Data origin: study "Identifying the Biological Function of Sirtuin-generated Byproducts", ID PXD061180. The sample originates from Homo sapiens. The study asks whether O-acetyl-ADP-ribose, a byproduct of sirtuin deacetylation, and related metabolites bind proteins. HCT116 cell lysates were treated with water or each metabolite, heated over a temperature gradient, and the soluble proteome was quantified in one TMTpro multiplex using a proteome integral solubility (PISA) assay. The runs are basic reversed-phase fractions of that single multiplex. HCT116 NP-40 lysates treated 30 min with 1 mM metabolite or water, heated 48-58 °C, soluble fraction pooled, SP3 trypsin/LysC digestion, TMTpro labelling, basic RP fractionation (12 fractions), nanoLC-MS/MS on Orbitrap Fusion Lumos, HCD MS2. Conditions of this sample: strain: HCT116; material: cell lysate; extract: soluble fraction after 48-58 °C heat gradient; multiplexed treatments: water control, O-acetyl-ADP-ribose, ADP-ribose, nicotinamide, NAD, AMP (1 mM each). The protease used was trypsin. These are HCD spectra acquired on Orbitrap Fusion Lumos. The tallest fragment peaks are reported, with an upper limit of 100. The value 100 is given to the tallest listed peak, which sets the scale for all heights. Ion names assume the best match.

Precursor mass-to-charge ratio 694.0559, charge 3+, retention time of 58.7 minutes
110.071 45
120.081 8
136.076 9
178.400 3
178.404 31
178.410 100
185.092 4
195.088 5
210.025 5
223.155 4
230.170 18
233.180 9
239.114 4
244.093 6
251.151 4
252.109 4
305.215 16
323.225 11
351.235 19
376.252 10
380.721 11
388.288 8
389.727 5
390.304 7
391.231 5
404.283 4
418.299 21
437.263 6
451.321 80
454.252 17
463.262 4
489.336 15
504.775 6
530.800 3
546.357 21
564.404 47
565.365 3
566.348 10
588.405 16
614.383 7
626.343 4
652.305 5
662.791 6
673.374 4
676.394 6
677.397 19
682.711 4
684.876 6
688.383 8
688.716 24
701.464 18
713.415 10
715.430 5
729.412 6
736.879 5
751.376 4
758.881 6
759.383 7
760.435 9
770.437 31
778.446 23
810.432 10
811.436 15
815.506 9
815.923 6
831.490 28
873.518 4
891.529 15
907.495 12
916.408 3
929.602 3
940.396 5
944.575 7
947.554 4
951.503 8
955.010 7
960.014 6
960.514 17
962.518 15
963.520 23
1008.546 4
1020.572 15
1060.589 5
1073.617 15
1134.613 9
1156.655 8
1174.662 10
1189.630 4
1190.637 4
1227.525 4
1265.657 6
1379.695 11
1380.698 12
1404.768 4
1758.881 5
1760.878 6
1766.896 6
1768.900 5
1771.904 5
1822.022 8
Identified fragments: y1+ = 451.321, y2+ = 564.404, y3+ = 701.464, y3++ = 351.235, y4+ = 815.506, y6+ = 1060.589, y6++ = 530.800, y7+ = 1189.630, b1+ = 418.299, b2+ = 546.357, b3+ = 677.397, b4+ = 778.446, b5+ = 891.529, b6+ = 1020.572, b7+ = 1134.613, b8+ = 1265.657, b9+ = 1379.695, b10++ = 758.881, b4-H2O+ = 760.435, b5-H2O+ = 873.518, a1+ = 390.304, precursor-NH3+++ = 688.383, imm(H) = 110.071, whole tag = 305.215, b10++ isotope = 759.383, y7+ isotope = 1190.637, b9+ isotope = 1380.698
Top candidate: [TMTpro]-LQMTIENMNHLK[TMTpro]
Reliability: almost certain, 99%
Modified residues: a TMTpro tag on the N-terminus and a TMTpro tag on K12 | Calculated monoisotopic mass: 2079.1466 Da | Intensity explained: 38% | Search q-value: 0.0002 | Protein match: Mini-chromosome maintenance complex-binding protein (MCMBP, Q9BTE3) | Protein positions: 420-431 | Organism: Homo sapiens | Residues whose order the peaks leave open: none